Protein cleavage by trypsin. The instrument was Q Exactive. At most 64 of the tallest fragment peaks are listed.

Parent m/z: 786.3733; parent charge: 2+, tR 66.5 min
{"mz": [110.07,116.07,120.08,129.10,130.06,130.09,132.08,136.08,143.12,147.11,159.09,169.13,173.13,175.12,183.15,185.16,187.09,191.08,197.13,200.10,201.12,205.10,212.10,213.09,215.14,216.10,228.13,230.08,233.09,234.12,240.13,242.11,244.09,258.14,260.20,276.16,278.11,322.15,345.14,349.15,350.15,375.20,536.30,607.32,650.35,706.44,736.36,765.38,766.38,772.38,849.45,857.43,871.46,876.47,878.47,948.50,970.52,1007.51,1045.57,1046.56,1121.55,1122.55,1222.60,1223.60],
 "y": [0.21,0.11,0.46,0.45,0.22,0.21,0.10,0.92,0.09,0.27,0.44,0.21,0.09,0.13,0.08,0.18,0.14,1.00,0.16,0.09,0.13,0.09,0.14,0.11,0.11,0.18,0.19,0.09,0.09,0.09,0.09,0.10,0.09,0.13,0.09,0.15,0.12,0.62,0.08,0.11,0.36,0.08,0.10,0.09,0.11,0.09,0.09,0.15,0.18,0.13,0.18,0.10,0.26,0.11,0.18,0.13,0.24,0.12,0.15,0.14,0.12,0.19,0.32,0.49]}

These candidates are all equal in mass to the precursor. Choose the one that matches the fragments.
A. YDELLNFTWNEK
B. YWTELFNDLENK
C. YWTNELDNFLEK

Best fit: C
b and y ions matched to peaks: 2 for A, 4 for B and 9 for C.

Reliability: 99%
Fragment assignments: {"136.08": "imm(Y)", "322.15": "a2", "1223.60": "y10 13C", "120.08": "imm(F)", "129.10": "y1-H2O", "159.09": "imm(W)", "350.15": "b2", "1222.60": "y10", "147.11": "y1", "130.09": "y1-NH3", "878.47": "y7", "765.38": "y6", "276.16": "y2", "258.14": "y2-H2O", "1007.51": "y8", "1121.55": "y9", "650.35": "y5", "345.14": "TNE internal", "375.20": "NFL internal"}